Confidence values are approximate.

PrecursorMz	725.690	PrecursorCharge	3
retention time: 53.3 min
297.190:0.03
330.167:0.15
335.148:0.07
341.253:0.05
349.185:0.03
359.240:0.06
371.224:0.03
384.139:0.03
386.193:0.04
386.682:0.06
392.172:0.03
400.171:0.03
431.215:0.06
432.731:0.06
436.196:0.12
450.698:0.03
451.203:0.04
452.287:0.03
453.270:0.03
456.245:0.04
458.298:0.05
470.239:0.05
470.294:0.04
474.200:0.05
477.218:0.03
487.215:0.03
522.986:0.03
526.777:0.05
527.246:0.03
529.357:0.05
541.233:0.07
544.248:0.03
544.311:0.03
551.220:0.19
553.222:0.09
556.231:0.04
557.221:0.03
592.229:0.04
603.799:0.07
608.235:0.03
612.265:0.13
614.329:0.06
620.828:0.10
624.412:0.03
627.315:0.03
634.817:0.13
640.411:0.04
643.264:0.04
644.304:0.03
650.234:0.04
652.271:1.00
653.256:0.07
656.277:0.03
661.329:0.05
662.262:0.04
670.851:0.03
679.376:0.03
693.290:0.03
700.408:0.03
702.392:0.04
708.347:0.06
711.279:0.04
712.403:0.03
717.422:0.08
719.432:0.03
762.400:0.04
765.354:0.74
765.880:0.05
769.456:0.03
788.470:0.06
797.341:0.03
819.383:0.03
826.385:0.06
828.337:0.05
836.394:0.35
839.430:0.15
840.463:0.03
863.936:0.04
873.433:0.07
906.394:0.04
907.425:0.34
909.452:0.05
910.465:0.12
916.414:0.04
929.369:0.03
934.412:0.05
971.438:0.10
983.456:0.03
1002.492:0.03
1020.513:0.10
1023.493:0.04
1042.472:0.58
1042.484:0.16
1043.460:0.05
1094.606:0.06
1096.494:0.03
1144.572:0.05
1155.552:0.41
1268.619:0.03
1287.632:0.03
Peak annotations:
335.148 y2 +C[+57.0215]R
436.196 y3 +T
551.220 y4 +D
652.271 y5 +T
765.354 y6 +L
836.394 y7 +A
907.425 y8 +A
1020.513 y9 +L
330.167 b3 +TDL
431.215 b4 +T
971.438 b9
1042.472 b10 +A
1155.552 b11 +L
1268.619 b12 +L
1002.492 y9-H2O
863.936 y16-H2O²⁺
612.265 int PDQEAA
Top hit: TDLTPDQEAALLAALTDTC[+57.0215]R (99%)
Modified residues: carbamidomethylation on C19; Chemical formula: C90H151N25O35S; Calculated mass: 2174.0525 Da; Backbone bonds with an ion: 12 of 19; Protein: YbjN domain-containing protein (CCNA_00867, A0A0H3C5S4); Location: 4-23; Neutral mass: 2174.048 Da; Specificity: one end was not made by the enzyme

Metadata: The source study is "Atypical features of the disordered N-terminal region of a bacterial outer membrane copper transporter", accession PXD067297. The biological material was derived from Caulobacter vibrioides NA1000. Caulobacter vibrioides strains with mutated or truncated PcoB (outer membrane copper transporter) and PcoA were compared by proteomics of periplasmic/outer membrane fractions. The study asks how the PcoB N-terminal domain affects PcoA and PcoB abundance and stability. Sample details: strain: NA1000; medium: PYE. Protein cleavage by trypsin. Acquisition instrument: timsTOF Pro.